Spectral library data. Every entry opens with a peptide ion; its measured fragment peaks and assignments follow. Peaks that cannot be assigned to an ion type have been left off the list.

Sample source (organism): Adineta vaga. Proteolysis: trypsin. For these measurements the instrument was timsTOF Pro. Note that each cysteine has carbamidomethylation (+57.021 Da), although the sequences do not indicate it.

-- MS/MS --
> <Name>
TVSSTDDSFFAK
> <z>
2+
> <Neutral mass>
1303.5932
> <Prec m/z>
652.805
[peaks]
357.1776 [4] = b4-H2O+
365.2180 [4] = y3+
512.2892 [6] = y4+
543.7448 [4] = y10-H2O++
714.3496 [14] = y6+
829.3707 [14] = y7+
930.4185 [18] = y8+
1017.4529 [32] = y9+
1086.4857 [9] = y10-H2O+
1104.4857 [100] = y10+
How sure: 0.99

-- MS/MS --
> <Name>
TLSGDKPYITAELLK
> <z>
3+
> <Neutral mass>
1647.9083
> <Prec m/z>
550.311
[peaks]
373.2773 [10] = y3+
502.3282 [15] = y4+
573.3581 [12] = y5+
674.4051 [39] = y6+
787.4915 [25] = y7+
844.4092 [13] = b8-H2O+
862.4260 [11] = b8+
950.5597 [9] = y8+
1047.6108 [100] = y9+
1175.7026 [20] = y10+
1434.7831 [63] = y13+
How sure: 0.99

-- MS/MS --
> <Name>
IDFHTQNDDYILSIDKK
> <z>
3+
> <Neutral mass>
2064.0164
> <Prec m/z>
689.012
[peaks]
244.1300 [3] = internal DK
275.2063 [5] = y2+
390.2348 [9] = y3+
485.2502 [4] = a4+
486.2084 [4] = b8++
503.3203 [8] = y4+
513.2480 [4] = b4+
590.3531 [56] = y5+
614.2947 [3] = b5+
685.4291 [7] = y6-H2O+
686.4083 [3] = y6-NH3+
703.4377 [100] = y6+
724.3430 [4] = b6-H2O+
742.3524 [6] = b6+
816.5193 [28] = y7+
856.3966 [4] = b7+
967.9622 [8] = y16-NH3++
971.4286 [6] = b8+
979.5815 [15] = y8+
1086.4493 [64] = b9+
1249.5118 [40] = b10+
1362.5983 [5] = b11+
1451.7367 [4] = y12+
1544.7122 [4] = b13-H2O+
1689.8412 [8] = y14+
1818.8832 [5] = y15-H2O+
1933.9200 [8] = y16-H2O+
1951.9370 [26] = y16+
2065.0354 [55] = parent+
How sure: 0.99

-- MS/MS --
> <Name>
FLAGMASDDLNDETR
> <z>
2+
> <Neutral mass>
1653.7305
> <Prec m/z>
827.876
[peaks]
233.1650 [10] = a2+
260.1040 [4] = internal AGM
261.1601 [10] = b2+
331.1458 [7] = internal AGMA
332.1989 [6] = b3+
389.2220 [10] = b4+
405.2066 [5] = y3+
492.2660 [10] = a5+
520.2355 [13] = y4+
520.2584 [16] = b5+
563.3002 [12] = a6+
568.2519 [7] = y10++
591.2968 [27] = b6+
634.2787 [25] = y5+
678.3290 [5] = b7+
697.7960 [27] = y13++
747.3630 [17] = y6+
754.3369 [6] = y14++
793.3596 [4] = b8+
862.3915 [32] = y7+
908.3784 [4] = b9+
960.3922 [5] = y8-NH3+
977.4169 [34] = y8+
1064.4507 [96] = y9+
1117.4955 [5] = b11-H2O+
1266.5266 [18] = y11+
1323.5516 [47] = y12+
1376.5797 [7] = y13-H2O+
1394.5818 [35] = y13+
1395.5873 [50] = y13+ 13C
1654.7405 [100] = parent+
How sure: 0.99

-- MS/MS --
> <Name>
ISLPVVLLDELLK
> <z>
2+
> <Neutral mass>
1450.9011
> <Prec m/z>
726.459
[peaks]
260.1958 [2] = y2+
296.1969 [11] = b3-H2O+
358.1607 [2] = internal LDE
393.2520 [1] = b4-H2O+
471.2426 [4] = internal LLDE
492.3221 [1] = b5-H2O+
502.3224 [3] = y4+
522.3643 [2] = internal PVVLL
617.3505 [3] = y5+
722.4777 [2] = b7+
730.4337 [19] = y6+
843.5225 [17] = y7+
942.5887 [30] = y8+
1041.6581 [14] = y9+
1138.7103 [100] = y10+
1251.7906 [20] = y11+
1338.8300 [4] = y12+
How sure: 0.99

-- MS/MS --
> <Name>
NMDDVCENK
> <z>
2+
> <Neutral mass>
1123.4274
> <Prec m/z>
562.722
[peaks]
246.0926 [2] = b2+
261.1569 [6] = y2+
372.1900 [6] = y3-H2O+
390.2002 [6] = y3+
459.1181 [5] = b4-NH3+
476.1426 [6] = b4+
490.1626 [4] = internal DDVC
503.1910 [3] = internal VCEN
504.1773 [4] = internal DVCE
550.2297 [39] = y4+
632.2745 [3] = y5-NH3+
649.2979 [26] = y5+
764.3280 [35] = y6+
861.3452 [11] = y7-H2O+
862.3243 [10] = y7-NH3+
879.3516 [100] = y7+
1010.3956 [12] = y8+
How sure: 0.99